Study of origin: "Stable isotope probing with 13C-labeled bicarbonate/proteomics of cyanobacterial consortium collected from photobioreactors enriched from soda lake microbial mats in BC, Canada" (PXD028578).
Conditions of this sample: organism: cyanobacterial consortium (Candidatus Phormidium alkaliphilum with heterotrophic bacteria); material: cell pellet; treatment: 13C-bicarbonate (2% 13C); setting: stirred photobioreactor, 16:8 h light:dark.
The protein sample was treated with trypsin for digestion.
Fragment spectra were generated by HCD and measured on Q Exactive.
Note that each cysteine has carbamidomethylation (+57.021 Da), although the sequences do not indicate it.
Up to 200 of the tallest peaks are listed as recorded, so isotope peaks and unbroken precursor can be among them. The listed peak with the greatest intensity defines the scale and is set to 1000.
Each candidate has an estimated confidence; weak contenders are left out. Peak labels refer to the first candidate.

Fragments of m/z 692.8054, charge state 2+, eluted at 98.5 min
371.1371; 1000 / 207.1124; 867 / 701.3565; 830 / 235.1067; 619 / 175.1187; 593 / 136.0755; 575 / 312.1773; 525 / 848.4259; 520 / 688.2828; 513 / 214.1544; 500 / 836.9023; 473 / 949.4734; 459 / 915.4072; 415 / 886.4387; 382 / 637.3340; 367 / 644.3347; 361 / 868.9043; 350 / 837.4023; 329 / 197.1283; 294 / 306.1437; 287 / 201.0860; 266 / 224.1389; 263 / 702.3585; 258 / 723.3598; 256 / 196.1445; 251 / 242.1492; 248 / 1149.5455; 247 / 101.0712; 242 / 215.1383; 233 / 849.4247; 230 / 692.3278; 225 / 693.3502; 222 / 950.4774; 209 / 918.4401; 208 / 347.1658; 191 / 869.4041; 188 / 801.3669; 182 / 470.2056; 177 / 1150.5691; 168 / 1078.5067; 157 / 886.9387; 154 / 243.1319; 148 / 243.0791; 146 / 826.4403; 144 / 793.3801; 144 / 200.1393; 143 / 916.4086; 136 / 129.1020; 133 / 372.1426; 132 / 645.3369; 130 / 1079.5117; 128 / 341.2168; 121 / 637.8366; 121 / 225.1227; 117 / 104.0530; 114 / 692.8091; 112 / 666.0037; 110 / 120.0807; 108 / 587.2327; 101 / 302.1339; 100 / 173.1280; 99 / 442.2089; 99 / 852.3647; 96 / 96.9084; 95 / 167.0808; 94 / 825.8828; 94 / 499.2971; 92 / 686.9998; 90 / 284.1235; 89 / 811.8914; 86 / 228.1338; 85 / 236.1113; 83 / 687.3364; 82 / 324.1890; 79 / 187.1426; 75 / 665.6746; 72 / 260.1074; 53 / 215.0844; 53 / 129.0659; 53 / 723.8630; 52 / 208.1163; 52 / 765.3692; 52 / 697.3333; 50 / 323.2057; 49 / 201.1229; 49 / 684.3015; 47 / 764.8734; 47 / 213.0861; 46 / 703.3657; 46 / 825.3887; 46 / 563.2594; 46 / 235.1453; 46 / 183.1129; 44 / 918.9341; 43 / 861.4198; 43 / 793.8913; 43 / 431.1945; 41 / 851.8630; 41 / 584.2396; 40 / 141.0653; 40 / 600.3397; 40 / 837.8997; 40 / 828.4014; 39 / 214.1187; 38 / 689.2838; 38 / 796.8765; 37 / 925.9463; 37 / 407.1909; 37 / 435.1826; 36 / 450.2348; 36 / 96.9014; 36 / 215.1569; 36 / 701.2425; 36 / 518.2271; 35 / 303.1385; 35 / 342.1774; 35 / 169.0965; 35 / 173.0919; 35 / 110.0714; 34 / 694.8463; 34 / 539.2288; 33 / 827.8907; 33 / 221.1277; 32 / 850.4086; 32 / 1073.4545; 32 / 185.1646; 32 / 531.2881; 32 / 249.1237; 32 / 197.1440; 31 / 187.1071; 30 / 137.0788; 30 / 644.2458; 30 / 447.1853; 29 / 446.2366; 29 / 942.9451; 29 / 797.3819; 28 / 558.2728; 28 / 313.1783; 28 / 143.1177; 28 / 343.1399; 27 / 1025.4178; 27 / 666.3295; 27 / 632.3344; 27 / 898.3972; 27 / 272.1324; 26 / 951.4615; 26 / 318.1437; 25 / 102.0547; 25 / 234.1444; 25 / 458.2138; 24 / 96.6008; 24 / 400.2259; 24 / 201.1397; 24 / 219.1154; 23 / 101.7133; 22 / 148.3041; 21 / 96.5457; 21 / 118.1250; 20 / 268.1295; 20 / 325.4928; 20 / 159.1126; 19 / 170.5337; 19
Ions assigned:
m/z 175.1187: y1 +R
m/z 312.1773: y2 +H
m/z 587.2327: y4 +CD
m/z 688.2828: y5 +T
m/z 801.3669: y6 +I
m/z 915.4072: y7 +N
m/z 243.0791: b2 +[Gln->pyro-Glu]-QM
m/z 371.1371: b3 +Q
m/z 470.2056: b4 +V
m/z 697.3333: b6 +NI
m/z 563.2594: y9-NH3++
m/z 215.0844: a2
m/z 343.1399: a3
m/z 442.2089: a4
m/z 692.8091: precursor++
m/z 342.1774: int. QVN
m/z 101.0712: immonium Q
m/z 104.0530: immonium M
m/z 110.0714: immonium H
m/z 313.1783: y2 isotope
m/z 372.1426: b3 isotope
m/z 689.2838: y5 isotope
m/z 916.4086: y7 isotope
Call: [Gln->pyro-Glu]-QMQVNITCDHR, 0.99
Mods: cyclisation to pyroglutamate on the N-terminus; Elemental formula: C55H89N19O19S2; Precursor mass error: -4.4 ppm; Intensity explained: 22%; Bonds covered: 8 of 10; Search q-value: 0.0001; Stretches of unproven order: Q1-M2, C8-D9
Looks chimeric with: AYAETFGPTVGDR, 2+, precursor 692.33. Ions: b2 235.1067, b3 306.1437, y3 347.1658, y4 446.2366, y6 644.3347, y7 701.3565, y8 848.4259, y9 949.4734, y10 1078.5067, y11 1149.5455